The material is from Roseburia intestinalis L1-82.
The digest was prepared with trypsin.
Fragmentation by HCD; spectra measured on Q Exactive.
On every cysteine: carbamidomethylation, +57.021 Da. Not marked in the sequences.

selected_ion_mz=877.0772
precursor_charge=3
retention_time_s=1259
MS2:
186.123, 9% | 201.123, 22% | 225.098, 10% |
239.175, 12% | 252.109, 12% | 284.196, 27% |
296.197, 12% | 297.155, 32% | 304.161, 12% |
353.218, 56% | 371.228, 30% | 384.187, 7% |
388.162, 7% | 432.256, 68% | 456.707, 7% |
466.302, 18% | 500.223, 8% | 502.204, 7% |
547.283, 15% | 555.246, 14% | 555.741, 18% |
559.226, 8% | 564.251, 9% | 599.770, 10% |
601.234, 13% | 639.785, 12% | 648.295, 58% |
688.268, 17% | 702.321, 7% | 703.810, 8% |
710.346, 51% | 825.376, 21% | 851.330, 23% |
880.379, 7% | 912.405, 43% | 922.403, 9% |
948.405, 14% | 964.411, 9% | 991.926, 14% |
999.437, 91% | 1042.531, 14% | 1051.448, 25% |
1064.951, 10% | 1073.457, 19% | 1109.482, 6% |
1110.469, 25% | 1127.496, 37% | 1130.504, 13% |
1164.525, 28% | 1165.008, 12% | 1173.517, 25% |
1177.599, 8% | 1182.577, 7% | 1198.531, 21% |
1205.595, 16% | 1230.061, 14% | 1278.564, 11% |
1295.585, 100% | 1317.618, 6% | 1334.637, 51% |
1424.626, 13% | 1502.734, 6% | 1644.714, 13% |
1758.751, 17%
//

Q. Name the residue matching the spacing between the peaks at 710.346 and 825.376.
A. Delta = 115.030; match: aspartate (D) (residue mass 115.027).

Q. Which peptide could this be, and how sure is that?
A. AVISIYSHNGYEPAQSSDYDKER
How sure: 99%

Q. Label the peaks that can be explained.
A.
internal IS: 201.123
internal SH: 225.098
internal HN: 252.109
b3: 284.196
internal PAQ: 297.155
y2: 304.161
b4-H2O: 353.218
b4: 371.228
internal PAQS: 384.187
internal YSH: 388.162
y3: 432.256
y7++: 456.707
b5-H2O: 466.302
y8++: 500.223
internal YSHN: 502.204
y4: 547.283
y9-H2O++: 555.246
y9-NH3++: 555.741
y9++: 564.251
y10++: 599.770
y11-NH3++: 639.785
y11++: 648.295
y12-H2O++: 703.810
y5: 710.346
y6: 825.376
y7: 912.405
y16++: 948.405
y17++: 991.926
y8: 999.437
b10: 1042.531
y18-NH3++: 1064.951
y18++: 1073.457
y9-H2O: 1109.482
y9-NH3: 1110.469
y9: 1127.496
y20-NH3++: 1165.008
y20++: 1173.517
a11: 1177.599
y10: 1198.531
b11: 1205.595
y21++: 1230.061
y11-NH3: 1278.564
y11: 1295.585
b12-NH3: 1317.618
b12: 1334.637
y12: 1424.626
b14: 1502.734
y14: 1644.714
y15: 1758.751

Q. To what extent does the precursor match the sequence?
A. Expected m/z 877.0770; deviation +0.2 ppm.

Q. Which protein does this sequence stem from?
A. Phosphate/phosphite/phosphonate ABC transporter, periplasmic binding protein (phnD, C7G5W6), residues 348 to 370; it is shared, with other genes numbering 1.

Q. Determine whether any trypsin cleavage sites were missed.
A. 1, on the C-terminal side of K21.